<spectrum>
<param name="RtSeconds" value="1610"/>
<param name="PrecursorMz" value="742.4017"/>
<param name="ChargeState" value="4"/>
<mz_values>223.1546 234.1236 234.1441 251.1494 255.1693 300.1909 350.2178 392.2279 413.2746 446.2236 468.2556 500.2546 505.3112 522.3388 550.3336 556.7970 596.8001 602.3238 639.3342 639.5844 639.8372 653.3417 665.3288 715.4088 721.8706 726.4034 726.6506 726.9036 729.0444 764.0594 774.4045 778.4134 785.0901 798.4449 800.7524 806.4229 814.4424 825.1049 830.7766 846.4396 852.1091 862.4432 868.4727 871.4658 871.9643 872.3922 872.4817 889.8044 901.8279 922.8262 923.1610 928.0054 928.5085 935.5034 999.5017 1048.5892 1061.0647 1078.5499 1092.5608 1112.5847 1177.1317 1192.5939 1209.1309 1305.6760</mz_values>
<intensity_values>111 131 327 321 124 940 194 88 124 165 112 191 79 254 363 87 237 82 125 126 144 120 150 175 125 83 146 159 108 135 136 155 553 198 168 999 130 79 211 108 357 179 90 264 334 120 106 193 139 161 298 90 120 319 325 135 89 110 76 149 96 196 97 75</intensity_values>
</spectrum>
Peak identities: y2 +SK at 234.1441; y4 +PD at 446.2236; y5 +R at 602.3238; y6 +L at 715.4088; y7 +M[Oxidation] at 862.4432; y8 +H at 999.5017; y8++ at 500.2546; y9 +L at 1112.5847; y9++ at 556.7970; y21++ at 1209.1309; y21+++ at 806.4229; y22+++ +H at 852.1091; y23+++ +I at 889.8044; y24+++ +V at 922.8262; b3 +SLV at 300.1909; b4 +I at 413.2746; b5 +H at 550.3336; b15++ at 814.4424; b16++ +N at 871.4658; b17++ +I at 928.0054; y7-CH4SO at 798.4449; y8-CH4SO at 935.5034; y8-CH4SO++ at 468.2556; y9-CH4SO at 1048.5892; y21-CH4SO++ at 1177.1317; a5 at 522.3388; parent-CH4SO++++ at 726.4034; int. IH-CO at 223.1546; int. IH at 251.1494; int. VIH at 350.2178; parent-CH4SO++++ M+1 at 726.6506; parent-CH4SO++++ M+2 at 726.9036; b16++ M+1 at 871.9643; y24+++ M+1 at 923.1610; b17++ M+1 at 928.5085
Suggested sequence: SLVIHPPRPELSTAENILHM[Oxidation]LRPDSK
Estimated confidence: 99%
Competing matches: none
Mods: oxidation on M20
Molecular formula: C130H216N38O39S
Share of listed intensity explained: 67%
Bond coverage: 13 of 25
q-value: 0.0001
Protein match: Citrate synthase (Cthe_3027, A3DJU4)
Location: 202-227
Neutral mass: 2965.578 Da
Order taken from the database: S1-L2, P6-E15, P23-D24, S25-K26

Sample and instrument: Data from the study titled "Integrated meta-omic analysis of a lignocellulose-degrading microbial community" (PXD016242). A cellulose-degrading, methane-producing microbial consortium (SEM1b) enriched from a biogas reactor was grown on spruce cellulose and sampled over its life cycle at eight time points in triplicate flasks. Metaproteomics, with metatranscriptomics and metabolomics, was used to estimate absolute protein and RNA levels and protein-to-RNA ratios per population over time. Experimental condition: organism: SEM1b microbial consortium (Ruminiclostridium thermocellum, Coprothermobacter proteolyticus, Methanothermobacter thermautotrophicus and others); material: cells from culture; medium: spruce cellulose medium; time: 18 h. Digestion enzyme: trypsin. Measured on Q Exactive (HCD).